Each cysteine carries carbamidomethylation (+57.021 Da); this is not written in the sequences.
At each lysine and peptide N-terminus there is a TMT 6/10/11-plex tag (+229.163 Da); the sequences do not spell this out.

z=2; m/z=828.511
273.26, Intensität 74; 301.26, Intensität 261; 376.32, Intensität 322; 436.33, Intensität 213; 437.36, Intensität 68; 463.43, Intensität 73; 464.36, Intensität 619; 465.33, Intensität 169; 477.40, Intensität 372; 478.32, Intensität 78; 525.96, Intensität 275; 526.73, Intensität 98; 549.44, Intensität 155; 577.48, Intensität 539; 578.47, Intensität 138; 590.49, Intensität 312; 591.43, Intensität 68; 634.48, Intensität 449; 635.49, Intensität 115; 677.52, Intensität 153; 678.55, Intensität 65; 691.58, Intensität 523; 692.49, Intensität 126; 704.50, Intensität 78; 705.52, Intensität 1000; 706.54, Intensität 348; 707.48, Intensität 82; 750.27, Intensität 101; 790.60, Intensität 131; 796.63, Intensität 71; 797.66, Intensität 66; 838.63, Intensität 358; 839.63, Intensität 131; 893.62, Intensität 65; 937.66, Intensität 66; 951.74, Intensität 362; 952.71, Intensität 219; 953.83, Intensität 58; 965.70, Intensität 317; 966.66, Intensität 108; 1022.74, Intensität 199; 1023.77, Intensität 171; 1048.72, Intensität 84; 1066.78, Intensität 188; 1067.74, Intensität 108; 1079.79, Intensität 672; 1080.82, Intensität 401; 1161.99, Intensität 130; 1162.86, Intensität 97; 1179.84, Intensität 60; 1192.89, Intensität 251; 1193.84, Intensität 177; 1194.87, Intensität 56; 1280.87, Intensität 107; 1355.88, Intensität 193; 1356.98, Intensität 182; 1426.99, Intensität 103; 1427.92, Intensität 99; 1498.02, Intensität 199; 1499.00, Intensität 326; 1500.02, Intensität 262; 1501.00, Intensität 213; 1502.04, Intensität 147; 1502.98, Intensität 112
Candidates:
* AYLGALFTLTK (confidence 99%)
Mods: only the fixed ones
Calculated monoisotopic mass: 1655.0064 Da
Intensity explained: 77%
Protein match: 60S ribosomal protein L6 (PECAL_1P32200, A0A8J2S765)
Protein positions: 170-180
Marked peaks:
  273.26 a1
  301.26 b1
  376.32 y1
  436.33 a2
  464.36 b2
  465.33 b2 iso1
  477.40 y2
  478.32 y2 iso1
  549.44 a3
  577.48 b3
  578.47 b3 iso1
  590.49 y3
  591.43 y3 iso1
  634.48 b4
  635.49 b4 iso1
  677.52 a5
  691.58 y4
  692.49 y4 iso1
  705.52 b5
  706.54 b5 iso1
  790.60 a6
  838.63 y5
  839.63 y5 iso1
  937.66 a7
  951.74 y6
  952.71 y6 iso1
  965.70 b7
  966.66 b7 iso1
  1022.74 y7
  1048.72 b8-H2O
  1066.78 b8
  1067.74 b8 iso1
  1079.79 y8
  1080.82 y8 iso1
  1179.84 b9
  1192.89 y9
  1193.84 y9 iso1
  1280.87 b10
  1355.88 y10
  1356.98 y10 iso1

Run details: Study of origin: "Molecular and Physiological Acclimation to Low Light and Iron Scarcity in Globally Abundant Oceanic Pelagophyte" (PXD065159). Organism: Pelagomonas calceolata. Recorded for this sample: strain: CCMP1756; material: cells; medium: Aquil synthetic seawater; mixed conditions: iron replete, deplete and resupply at high and low light, day and night, plus pooled reference; fraction: 9. Digestion protease: trypsin. Acquisition: CID on LTQ Orbitrap Velos. Fragments were measured at unit resolution, so match them within 0.5 m/z.